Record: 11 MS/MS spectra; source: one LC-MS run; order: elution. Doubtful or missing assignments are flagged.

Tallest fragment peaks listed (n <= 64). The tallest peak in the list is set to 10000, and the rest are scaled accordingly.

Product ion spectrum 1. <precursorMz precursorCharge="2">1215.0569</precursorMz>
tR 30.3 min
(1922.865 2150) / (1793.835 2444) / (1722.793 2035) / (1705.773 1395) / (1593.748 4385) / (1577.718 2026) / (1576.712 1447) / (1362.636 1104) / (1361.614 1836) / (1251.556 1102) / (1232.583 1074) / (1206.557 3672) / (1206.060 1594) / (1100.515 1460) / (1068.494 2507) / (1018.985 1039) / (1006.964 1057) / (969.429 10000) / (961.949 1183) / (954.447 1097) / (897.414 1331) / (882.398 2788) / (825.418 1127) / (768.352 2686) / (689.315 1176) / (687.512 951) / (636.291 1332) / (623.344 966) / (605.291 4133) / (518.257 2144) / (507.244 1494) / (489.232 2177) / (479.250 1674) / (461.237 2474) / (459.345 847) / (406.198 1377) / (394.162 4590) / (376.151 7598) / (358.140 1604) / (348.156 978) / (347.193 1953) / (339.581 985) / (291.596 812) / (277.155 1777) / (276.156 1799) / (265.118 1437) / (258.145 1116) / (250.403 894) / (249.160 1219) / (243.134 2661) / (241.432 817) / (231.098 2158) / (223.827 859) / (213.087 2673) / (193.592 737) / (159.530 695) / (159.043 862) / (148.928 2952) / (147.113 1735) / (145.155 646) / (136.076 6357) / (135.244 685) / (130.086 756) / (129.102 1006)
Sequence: ETYLEAEN(-nh3)GKDKVSNYSGNAEK, 65%; else none of these, 35%
Annotated peaks:
129.102 → y1-H2O
130.086 → y1-NH3
136.076 → imm(Y)
147.113 → y1
213.087 → b2-H2O
231.098 → b2
243.134 → int(LE)
249.160 → int(YL-CO)
258.145 → y2-H2O
265.118 → int(TY)
276.156 → y2
277.155 → int(YL)
347.193 → y3
376.151 → b3-H2O
394.162 → b3
406.198 → int(YLE)
461.237 → y4
479.250 → a4
489.232 → b4-H2O
507.244 → b4
518.257 → y5
605.291 → y6
636.291 → b5
689.315 → b6-H2O
768.352 → y7
882.398 → y8
897.414 → y17^2+
961.949 → y18^2+
969.429 → y9
1068.494 → y10
1206.060 → precursor-H2O^2+
1206.557 → precursor-NH3^2+
1361.614 → b12
1576.712 → y15-NH3
1577.718 → y15-NH3 isotope
1593.748 → y15
1705.773 → y16-NH3
1722.793 → y16
1793.835 → y17
1922.865 → y18

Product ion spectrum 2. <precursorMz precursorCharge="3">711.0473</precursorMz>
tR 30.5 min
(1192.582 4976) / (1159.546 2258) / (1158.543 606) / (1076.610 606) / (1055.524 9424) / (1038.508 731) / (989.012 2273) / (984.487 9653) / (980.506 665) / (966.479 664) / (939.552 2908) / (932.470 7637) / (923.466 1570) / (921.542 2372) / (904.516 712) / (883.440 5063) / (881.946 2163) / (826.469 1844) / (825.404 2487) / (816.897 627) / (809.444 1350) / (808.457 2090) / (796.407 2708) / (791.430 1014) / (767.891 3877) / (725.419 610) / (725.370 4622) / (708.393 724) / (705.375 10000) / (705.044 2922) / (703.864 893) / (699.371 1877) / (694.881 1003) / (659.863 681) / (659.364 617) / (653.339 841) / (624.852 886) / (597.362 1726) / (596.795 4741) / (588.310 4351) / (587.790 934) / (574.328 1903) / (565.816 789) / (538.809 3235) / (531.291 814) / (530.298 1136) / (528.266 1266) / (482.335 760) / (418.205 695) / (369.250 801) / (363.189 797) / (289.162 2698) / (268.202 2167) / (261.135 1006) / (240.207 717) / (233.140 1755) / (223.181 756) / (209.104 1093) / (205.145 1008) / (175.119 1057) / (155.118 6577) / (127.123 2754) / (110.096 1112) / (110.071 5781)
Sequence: (+26)-KLTLDGATIHATSAHGLENR, 90%
Precursor mass error: +0.9 ppm; Order taken from the database: G6-A7
Annotated peaks:
110.071 → imm(H)
127.123 → a1
155.118 → b1
175.119 → y1
209.104 → int(HA)
240.207 → a2
268.202 → b2
289.162 → y2
363.189 → y6^2+
369.250 → b3
418.205 → y3
482.335 → b4
528.266 → y10^2+
530.298 → b10-NH3^2+
531.291 → y4
538.809 → b10^2+
565.816 → b11-NH3^2+
574.328 → b11^2+
587.790 → y11-H2O^2+
588.310 → y5
596.795 → y11^2+
597.362 → b5
624.852 → b12^2+
653.339 → y12^2+
659.364 → b13-H2O^2+
659.863 → b13-H2O^2+ isotope
694.881 → b14-H2O^2+
703.864 → y13^2+
705.044 → precursor-H2O^3+
705.375 → precursor-NH3^3+
708.393 → b7-NH3
725.370 → y6
725.419 → b7
767.891 → y15^2+
796.407 → y7
808.457 → b8-H2O
809.444 → b8-NH3
816.897 → y16-NH3^2+
825.404 → y16^2+
826.469 → b8
881.946 → y17^2+
883.440 → y8
921.542 → b9-H2O
923.466 → y18-H2O^2+
932.470 → y18^2+
939.552 → b9
966.479 → y9-H2O
980.506 → y19-NH3^2+
984.487 → y9
989.012 → y19^2+
1055.524 → y10
1076.610 → b10
1192.582 → y11

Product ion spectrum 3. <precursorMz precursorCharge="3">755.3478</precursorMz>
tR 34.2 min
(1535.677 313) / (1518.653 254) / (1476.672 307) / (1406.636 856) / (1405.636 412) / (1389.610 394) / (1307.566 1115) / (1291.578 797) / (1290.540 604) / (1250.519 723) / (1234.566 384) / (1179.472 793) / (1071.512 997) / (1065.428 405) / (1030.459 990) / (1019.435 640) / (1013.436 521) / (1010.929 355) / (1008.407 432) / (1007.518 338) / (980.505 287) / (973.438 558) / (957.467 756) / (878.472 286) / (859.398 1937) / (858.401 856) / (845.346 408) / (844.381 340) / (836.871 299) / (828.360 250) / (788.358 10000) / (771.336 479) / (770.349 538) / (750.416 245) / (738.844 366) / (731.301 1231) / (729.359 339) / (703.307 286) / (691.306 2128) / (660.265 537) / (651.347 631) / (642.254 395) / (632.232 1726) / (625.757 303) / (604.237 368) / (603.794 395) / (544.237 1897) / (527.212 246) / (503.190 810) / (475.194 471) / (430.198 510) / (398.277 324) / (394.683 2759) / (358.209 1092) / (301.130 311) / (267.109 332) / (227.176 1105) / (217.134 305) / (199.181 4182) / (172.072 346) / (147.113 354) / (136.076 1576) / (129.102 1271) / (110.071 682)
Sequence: LISDYHEVGGYGNAPFNN(-nh3)GEK, 60%; else LISDYHEVGGYGNAPFN(-nh3)NGEK, 10%; else none of these, 30%
Annotated peaks under the best match:
110.071 → imm(H)
129.102 → y1-H2O
136.076 → imm(Y)
147.113 → y1
172.072 → int(GN)
199.181 → a2
227.176 → b2
267.109 → int(HE)
301.130 → int(YH)
394.683 → y7^2+
430.198 → y4
503.190 → int(SDYH)
527.212 → y5-NH3
544.237 → y5
642.254 → int(PFNN(-nh3)GE)
691.306 → y6
729.359 → b6
738.844 → b14^2+
770.349 → y7-H2O
771.336 → y7-NH3
788.358 → y7
828.360 → y16-NH3^2+
836.871 → y16^2+
858.401 → b7
859.398 → y8
957.467 → b8
973.438 → y9
1010.929 → y19-NH3^2+
1013.436 → y10-NH3
1019.435 → y19^2+
1030.459 → y10
1071.512 → b10
1234.566 → b11
1290.540 → y13-NH3
1307.566 → y13
1389.610 → y14-NH3
1405.636 → b13
1406.636 → y14
1476.672 → b14
1518.653 → y15-NH3
1535.677 → y15

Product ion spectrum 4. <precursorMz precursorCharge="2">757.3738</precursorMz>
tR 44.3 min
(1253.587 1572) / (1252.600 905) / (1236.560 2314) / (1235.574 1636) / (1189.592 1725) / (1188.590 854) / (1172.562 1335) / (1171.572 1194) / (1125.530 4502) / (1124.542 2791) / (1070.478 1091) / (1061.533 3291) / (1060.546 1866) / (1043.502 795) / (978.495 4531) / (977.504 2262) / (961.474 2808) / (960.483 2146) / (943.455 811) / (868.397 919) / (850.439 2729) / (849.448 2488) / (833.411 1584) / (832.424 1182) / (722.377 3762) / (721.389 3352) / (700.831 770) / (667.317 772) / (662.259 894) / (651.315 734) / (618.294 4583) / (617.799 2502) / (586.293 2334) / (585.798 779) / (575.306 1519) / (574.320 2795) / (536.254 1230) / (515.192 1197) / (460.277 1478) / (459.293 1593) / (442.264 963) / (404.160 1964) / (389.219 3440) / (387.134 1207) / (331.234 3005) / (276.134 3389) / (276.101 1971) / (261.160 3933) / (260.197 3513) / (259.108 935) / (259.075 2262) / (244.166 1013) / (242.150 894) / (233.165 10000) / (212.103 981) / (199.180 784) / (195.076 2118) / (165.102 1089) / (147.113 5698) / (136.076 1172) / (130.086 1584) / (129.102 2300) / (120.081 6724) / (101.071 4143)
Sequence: LFQM(ox)QQFDQ(deam)ALK, 60%; else LFQM(ox)Q(deam)QFDQALK, 20%; else LFQM(ox)QQ(deam)FDQALK, 15%
Annotated peaks under the best match:
101.071 → imm(Q)
120.081 → imm(F)
129.102 → y1-H2O
130.086 → y1-NH3
147.113 → y1
233.165 → a2
260.197 → y2
261.160 → b2
276.101 → int(QM(ox))
276.134 → int(FQ)
331.234 → y3
389.219 → b3
404.160 → int(QM(ox)Q)
442.264 → y4-H2O
460.277 → y4
536.254 → b4
575.306 → y5
618.294 → y10-H2O^2+
700.831 → y11^2+
722.377 → y6
832.424 → y7-H2O
833.411 → y7-NH3
850.439 → y7
960.483 → y8-H2O
961.474 → y8-NH3
978.495 → y8
1061.533 → y9-CH4SO
1125.530 → y9
1189.592 → y10-CH4SO
1235.574 → y10-H2O
1253.587 → y10

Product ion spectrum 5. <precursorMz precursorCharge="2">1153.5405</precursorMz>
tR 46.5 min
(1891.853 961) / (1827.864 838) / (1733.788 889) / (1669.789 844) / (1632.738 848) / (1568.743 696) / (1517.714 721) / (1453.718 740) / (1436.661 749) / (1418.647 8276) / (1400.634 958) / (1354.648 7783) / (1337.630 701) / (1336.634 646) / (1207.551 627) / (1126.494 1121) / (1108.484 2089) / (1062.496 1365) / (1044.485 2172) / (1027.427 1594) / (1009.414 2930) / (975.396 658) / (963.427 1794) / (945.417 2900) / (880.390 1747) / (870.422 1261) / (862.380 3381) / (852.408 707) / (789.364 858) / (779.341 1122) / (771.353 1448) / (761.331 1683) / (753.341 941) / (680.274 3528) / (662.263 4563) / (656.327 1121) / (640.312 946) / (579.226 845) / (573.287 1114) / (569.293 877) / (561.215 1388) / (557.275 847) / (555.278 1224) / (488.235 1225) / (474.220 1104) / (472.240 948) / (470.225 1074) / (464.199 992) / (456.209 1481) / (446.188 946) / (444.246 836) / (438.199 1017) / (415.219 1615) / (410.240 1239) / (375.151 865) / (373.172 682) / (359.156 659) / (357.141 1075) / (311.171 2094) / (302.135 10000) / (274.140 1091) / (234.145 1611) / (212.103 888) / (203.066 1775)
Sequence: no peptide assigned

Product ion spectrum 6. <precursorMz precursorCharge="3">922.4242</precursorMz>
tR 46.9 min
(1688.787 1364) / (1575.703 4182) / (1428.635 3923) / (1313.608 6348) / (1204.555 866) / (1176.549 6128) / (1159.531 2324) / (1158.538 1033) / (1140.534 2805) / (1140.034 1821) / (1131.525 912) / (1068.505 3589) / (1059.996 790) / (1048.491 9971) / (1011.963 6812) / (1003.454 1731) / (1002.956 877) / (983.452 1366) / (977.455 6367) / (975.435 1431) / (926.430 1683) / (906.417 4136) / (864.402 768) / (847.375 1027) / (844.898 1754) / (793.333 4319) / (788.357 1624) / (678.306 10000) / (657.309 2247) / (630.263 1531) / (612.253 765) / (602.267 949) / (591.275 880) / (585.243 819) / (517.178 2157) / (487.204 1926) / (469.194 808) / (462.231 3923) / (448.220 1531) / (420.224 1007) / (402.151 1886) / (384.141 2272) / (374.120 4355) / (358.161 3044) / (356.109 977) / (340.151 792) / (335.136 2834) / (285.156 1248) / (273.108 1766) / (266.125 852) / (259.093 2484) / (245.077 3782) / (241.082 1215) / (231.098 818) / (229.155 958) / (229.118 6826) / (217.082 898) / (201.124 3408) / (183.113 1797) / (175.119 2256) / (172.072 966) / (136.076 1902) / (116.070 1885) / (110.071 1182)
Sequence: LDEEE(me)LGNYLFDHQAALDSEGTER, 90%
Chemical formula: C118H177N31O46; Precursor mass error: +1.6 ppm; Order taken from the database: L1-D2, G21-E23
Annotated peaks:
110.071 → imm(H)
136.076 → imm(Y)
172.072 → int(GN)
175.119 → y1
201.124 → a2
217.082 → int(SE)
229.118 → b2
231.098 → int(TE)
241.082 → int(EE-H2O)
245.077 → int(DE)
259.093 → int(EE)
266.125 → int(HQ)
273.108 → int(EE(me))
285.156 → int(LGN)
335.136 → int(GNY)
340.151 → b3-H2O
356.109 → int(DEE-H2O)
358.161 → b3
374.120 → int(DEE)
384.141 → int(EEE(me)-H2O)
402.151 → int(EEE(me))
448.220 → int(LGNY)
462.231 → y4
469.194 → b4-H2O
487.204 → b4
517.178 → int(DEEE(me))
591.275 → y5
602.267 → a5
612.253 → b5-H2O
630.263 → b5
657.309 → y12^2+
678.306 → y6
788.357 → y14^2+
793.333 → y7
844.898 → y15^2+
906.417 → y8
926.430 → y16^2+
977.455 → y9
983.452 → y17^2+
1002.956 → y18-H2O^2+
1003.454 → y18-NH3^2+
1011.963 → y18^2+
1048.491 → y10
1059.996 → y19-NH3^2+
1068.505 → y19^2+
1131.525 → y20-NH3^2+
1140.034 → y20^2+
1140.534 → y20^2+ isotope
1158.538 → y11-H2O
1159.531 → y11-NH3
1176.549 → y11
1204.555 → y21^2+
1313.608 → y12
1428.635 → y13
1575.703 → y14
1688.787 → y15

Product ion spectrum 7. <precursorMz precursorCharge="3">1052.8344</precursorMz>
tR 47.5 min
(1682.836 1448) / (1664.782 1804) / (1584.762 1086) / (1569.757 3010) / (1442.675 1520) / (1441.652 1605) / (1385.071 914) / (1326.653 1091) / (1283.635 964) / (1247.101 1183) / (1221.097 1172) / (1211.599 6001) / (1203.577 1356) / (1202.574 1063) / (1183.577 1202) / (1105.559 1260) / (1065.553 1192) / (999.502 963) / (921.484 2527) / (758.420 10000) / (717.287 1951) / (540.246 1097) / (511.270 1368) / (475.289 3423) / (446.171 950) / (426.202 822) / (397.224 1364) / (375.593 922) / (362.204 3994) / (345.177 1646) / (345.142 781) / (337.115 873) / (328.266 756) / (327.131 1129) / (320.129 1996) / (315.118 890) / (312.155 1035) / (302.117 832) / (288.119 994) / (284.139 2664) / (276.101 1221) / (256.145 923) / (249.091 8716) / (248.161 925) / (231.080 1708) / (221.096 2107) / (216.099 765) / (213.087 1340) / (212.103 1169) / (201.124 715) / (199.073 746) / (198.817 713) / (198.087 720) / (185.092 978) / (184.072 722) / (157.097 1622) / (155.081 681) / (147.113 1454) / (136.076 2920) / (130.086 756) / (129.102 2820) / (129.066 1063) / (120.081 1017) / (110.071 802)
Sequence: M(ox)TAGSEAAPDVNNSLIKDD(me)FEYPWINTK, 65%; else M(ox)TAGSEAAPDVNNSLIKDDFE(me)YPWINTK, 15%; else M(ox)TAGSEAAPDVNNSLIKD(me)DFEYPWINTK, 10%
Annotated peaks under the best match:
120.081 → imm(F)
129.066 → int(AG)
129.102 → y1-H2O
130.086 → y1-NH3
136.076 → imm(Y)
147.113 → y1
185.092 → b2-CH4SO
198.087 → int(NT-H2O)
201.124 → int(SL)
213.087 → int(PD)
216.099 → int(NT)
221.096 → a2
231.080 → b2-H2O
248.161 → y2
249.091 → b2
256.145 → int(PW-CO)
284.139 → int(PW)
288.119 → int(SEA)
302.117 → b3-H2O
312.155 → int(PDV)
320.129 → b3
345.142 → int(AGSE)
345.177 → y3-NH3
362.204 → y3
397.224 → int(PWI)
426.202 → int(PDVN)
446.171 → b5-H2O
475.289 → y4
511.270 → int(PWIN)
717.287 → b8-H2O
758.420 → y6
921.484 → y7
1105.559 → y18^2+
1211.599 → y20^2+
1247.101 → y21^2+
1326.653 → y10
1441.652 → y11
1569.757 → y12
1682.836 → y13

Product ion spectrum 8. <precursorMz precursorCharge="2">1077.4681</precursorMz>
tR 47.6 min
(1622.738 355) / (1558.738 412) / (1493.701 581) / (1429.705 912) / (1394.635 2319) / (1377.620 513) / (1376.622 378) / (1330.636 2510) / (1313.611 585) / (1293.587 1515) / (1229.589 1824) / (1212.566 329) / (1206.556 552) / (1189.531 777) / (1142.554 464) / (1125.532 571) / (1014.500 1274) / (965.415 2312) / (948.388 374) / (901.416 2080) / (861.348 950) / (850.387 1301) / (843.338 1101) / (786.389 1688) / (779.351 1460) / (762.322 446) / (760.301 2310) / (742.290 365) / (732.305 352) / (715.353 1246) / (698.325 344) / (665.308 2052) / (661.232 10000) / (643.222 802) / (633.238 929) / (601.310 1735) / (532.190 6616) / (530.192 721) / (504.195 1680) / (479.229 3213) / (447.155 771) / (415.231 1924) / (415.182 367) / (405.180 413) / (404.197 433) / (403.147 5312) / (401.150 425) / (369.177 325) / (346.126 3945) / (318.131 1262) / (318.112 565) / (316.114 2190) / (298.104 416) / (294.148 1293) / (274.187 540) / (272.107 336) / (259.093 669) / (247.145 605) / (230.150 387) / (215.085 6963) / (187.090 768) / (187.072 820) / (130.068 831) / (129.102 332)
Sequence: (+26)-MGMGEEVTSQIDANWGQM(ox)K, 90%
Precursor mass error: -0.5 ppm; Order taken from the database: M1-G2, Q10-I11, G16-Q17, M18-K19
Annotated peaks:
129.102 → y1-H2O
130.068 → a1
187.072 → int(GE)
187.090 → a2
215.085 → b2
230.150 → y2-CH4SO
259.093 → int(EE)
294.148 → y2
298.104 → int(GEE-H2O)
316.114 → int(GEE)
318.112 → int(MGE)
318.131 → a3
346.126 → b3
403.147 → b4
404.197 → y3-H2O
405.180 → y3-NH3
415.182 → int(GEEV)
415.231 → y4-CH4SO
447.155 → int(MGEE)
479.229 → y4
504.195 → a5
532.190 → b5
601.310 → y5-CH4SO
633.238 → a6
643.222 → b6-H2O
661.232 → b6
665.308 → y5
715.353 → y6-CH4SO
732.305 → a7
742.290 → b7-H2O
760.301 → b7
762.322 → y6-NH3
779.351 → y6
786.389 → y7-CH4SO
843.338 → b8-H2O
850.387 → y7
861.348 → b8
901.416 → y8-CH4SO
948.388 → b9
965.415 → y8
1014.500 → y9-CH4SO
1142.554 → y10-CH4SO
1189.531 → b11
1206.556 → y10
1229.589 → y11-CH4SO
1293.587 → y11
1330.636 → y12-CH4SO
1376.622 → y12-H2O
1377.620 → y12-NH3
1394.635 → y12
1429.705 → y13-CH4SO
1493.701 → y13
1622.738 → y14

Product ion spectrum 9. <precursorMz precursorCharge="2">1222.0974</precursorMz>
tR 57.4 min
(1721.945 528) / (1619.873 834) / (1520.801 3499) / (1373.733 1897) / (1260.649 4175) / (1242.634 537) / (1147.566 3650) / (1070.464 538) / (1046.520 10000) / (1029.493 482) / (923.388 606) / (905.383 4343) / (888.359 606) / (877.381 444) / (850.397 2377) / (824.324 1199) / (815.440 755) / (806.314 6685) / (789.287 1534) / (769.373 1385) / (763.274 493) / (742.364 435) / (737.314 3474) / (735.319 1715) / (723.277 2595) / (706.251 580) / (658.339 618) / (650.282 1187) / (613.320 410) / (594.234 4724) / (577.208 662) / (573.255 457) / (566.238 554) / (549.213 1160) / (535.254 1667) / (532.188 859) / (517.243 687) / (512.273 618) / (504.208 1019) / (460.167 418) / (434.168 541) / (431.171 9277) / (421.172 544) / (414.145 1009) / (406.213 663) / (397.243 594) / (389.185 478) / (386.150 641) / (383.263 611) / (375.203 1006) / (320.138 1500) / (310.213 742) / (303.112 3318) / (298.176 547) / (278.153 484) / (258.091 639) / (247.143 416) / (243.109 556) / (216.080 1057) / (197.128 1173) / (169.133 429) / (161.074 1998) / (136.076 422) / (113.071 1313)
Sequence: (cam)-MNQYETVFILTPVLSDEQMK, 70%; else none of these, 30%
Annotated peaks:
136.076 → imm(Y)
161.074 → a1
169.133 → int(PV-CO)
197.128 → int(PV)
243.109 → int(NQ)
247.143 → int(VF)
278.153 → y2
298.176 → int(TPV)
303.112 → b2
310.213 → int(PVL)
389.185 → y3-NH3
397.243 → int(PVLS)
406.213 → y3
414.145 → b3-NH3
421.172 → int(QYE)
431.171 → b3
460.167 → int(SDEQ)
512.273 → int(PVLSD)
517.243 → y4-H2O
535.254 → y4
566.238 → a4
577.208 → b4-NH3
594.234 → b4
650.282 → y5
706.251 → b5-NH3
723.277 → b5
737.314 → y6
806.314 → b6-H2O
824.324 → b6
850.397 → y7
905.383 → b7-H2O
923.388 → b7
1029.493 → y9-NH3
1046.520 → y9
1070.464 → b8
1147.566 → y10
1242.634 → y11-H2O
1260.649 → y11
1373.733 → y12
1520.801 → y13
1619.873 → y14

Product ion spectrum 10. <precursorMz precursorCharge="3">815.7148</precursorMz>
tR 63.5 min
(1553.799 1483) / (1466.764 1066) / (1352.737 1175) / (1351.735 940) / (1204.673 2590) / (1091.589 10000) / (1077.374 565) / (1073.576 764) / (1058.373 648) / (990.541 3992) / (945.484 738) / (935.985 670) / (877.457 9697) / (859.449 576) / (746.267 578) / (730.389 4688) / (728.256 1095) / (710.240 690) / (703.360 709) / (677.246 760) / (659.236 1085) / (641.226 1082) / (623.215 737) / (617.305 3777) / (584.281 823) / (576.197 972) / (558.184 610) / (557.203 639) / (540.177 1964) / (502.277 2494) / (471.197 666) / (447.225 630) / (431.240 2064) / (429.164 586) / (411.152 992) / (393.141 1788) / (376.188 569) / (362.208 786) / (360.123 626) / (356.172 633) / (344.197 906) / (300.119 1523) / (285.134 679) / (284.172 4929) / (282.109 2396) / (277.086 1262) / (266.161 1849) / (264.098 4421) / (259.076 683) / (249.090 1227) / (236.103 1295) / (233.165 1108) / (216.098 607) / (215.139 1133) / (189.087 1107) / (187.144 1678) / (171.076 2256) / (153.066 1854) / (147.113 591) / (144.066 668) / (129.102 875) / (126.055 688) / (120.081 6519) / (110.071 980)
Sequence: (ac)-EQEM(ox)TSQSDFITLFIDAFHK, 80%; else none of these, 20%
Annotated peaks:
110.071 → imm(H)
120.081 → imm(F)
129.102 → y1-H2O
144.066 → a1
147.113 → y1
171.076 → int(TS-H2O)
187.144 → int(IT-CO)
189.087 → int(TS)
215.139 → int(IT)
216.098 → int(SQ)
249.090 → int(M(ox)T)
259.076 → int(EM(ox)-H2O)
266.161 → y2-H2O
277.086 → int(EM(ox))
282.109 → b2-H2O
284.172 → y2
285.134 → int(FH)
300.119 → b2
344.197 → int(FIT-H2O)
356.172 → int(AFH)
362.208 → int(FIT)
376.188 → int(DFI)
411.152 → b3-H2O
429.164 → b3
431.240 → y3
447.225 → int(FIDA)
471.197 → int(DAFH)
502.277 → y4
558.184 → b4-H2O
576.197 → b4
617.305 → y5
659.236 → b5-H2O
677.246 → b5
730.389 → y6
746.267 → b6-H2O
859.449 → y7-H2O
877.457 → y7
990.541 → y8
1073.576 → y9-H2O
1077.374 → b9-NH3
1091.589 → y9
1204.673 → y10
1351.735 → y11
1352.737 → y11 isotope
1466.764 → y12
1553.799 → y13

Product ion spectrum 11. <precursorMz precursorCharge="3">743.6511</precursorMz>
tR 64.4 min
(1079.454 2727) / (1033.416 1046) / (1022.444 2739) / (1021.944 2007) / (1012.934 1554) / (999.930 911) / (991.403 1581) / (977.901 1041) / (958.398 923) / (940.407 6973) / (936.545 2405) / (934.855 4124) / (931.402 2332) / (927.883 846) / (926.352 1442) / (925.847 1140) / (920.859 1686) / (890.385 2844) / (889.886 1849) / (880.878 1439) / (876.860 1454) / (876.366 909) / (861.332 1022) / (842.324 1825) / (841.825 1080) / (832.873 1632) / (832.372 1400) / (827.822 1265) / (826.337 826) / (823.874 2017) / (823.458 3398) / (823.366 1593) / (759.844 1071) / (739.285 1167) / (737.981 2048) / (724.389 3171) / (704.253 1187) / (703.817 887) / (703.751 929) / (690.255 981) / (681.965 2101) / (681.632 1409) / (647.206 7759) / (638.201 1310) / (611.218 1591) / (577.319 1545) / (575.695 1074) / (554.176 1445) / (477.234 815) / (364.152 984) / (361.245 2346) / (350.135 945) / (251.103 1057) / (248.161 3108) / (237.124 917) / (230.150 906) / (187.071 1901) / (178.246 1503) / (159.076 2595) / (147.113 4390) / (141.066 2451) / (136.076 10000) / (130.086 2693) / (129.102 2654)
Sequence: ADYTDEQWMDIVFSELTK, carrying a calcium ion in place of two protons (+37.947 Da) at an undetermined site, 90%
Annotated peaks:
129.102 → y1-H2O
130.086 → y1-NH3
136.076 → imm(Y)
147.113 → y1
159.076 → a2
187.071 → b2
230.150 → y2-H2O
248.161 → y2
350.135 → b3
361.245 → y3
364.152 → int(FSE)
477.234 → int(FSEL)
577.319 → y5
681.632 → y16^3+
681.965 → y16^3+ isotope
703.817 → y11^2+
724.389 → y6
737.981 → precursor-NH3^3+
823.366 → y13-H2O^2+
823.458 → y7
823.874 → y13-H2O^2+ isotope
832.372 → y13^2+
832.873 → y13^2+ isotope
880.878 → y14-H2O^2+
889.886 → y14^2+
890.385 → y14^2+ isotope
931.402 → y15-H2O^2+
936.545 → y8
940.407 → y15^2+
1012.934 → y16-H2O^2+
1021.944 → y16^2+
1022.444 → y16^2+ isotope
1079.454 → y17^2+

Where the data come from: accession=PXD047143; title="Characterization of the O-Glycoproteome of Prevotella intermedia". Species of origin: Prevotella intermedia ATCC 25611 = DSM 20706. Recorded for this sample: strain: ATCC 25611. The digesting enzyme was trypsin. What were the spectra measured on? Orbitrap Fusion Lumos.